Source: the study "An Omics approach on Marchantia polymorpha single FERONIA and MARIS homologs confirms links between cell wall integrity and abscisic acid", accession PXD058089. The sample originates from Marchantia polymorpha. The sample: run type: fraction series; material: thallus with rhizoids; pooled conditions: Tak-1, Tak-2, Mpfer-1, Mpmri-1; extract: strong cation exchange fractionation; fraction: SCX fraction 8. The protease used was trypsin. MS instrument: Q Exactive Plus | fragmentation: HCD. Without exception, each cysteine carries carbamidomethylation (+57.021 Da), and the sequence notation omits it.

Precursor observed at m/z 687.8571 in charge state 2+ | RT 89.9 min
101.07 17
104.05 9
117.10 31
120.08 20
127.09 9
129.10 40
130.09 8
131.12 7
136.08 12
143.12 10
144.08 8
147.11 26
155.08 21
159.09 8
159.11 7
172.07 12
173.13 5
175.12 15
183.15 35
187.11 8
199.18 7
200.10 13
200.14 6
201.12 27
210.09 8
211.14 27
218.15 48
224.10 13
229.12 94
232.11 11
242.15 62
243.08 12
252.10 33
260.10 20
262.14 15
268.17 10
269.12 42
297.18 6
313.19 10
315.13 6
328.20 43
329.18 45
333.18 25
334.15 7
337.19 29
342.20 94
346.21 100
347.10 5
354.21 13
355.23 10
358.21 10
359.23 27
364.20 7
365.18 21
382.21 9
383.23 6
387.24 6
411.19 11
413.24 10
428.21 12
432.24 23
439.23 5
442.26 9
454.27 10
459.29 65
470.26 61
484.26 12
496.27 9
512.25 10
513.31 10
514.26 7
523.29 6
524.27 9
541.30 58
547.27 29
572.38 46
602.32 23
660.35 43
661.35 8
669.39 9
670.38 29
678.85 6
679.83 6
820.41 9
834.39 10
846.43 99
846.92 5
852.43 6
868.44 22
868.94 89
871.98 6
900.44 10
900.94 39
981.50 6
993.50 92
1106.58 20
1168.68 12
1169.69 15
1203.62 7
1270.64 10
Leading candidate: NGPLFWIDVADK (high)
PTMs: none
Matched intensity: 30%
Bonds covered: 10 of 11
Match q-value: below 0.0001
Protein: Acetylornithine deacetylase (AXG93_3017s1080, A0A176WGG1)
Position in protein: 184-195
Organism: Marchantia polymorpha
Precursor neutral mass: 1373.700 Da
Residues the ladder does not order: N1-G2
Assigned peaks: 120.08 -> imm(F), 129.10 -> y1-H2O, 130.09 -> y1-NH3, 144.08 -> a2, 147.11 -> y1, 159.09 -> imm(W), 172.07 -> b2, 252.10 -> b3-NH3, 262.14 -> y2, 268.17 -> internal GPL, 269.12 -> b3, 333.18 -> y3, 354.21 -> a4, 358.21 -> internal PLF, 364.20 -> b4-H2O, 365.18 -> b4-NH3, 382.21 -> b4, 432.24 -> y4, 512.25 -> b5-NH3, 514.26 -> internal WIDV, 547.27 -> y5, 602.32 -> y10++, 660.35 -> y6, 678.85 -> p-H2O++, 846.43 -> y7, 993.50 -> y8, 1106.58 -> y9, 1203.62 -> y10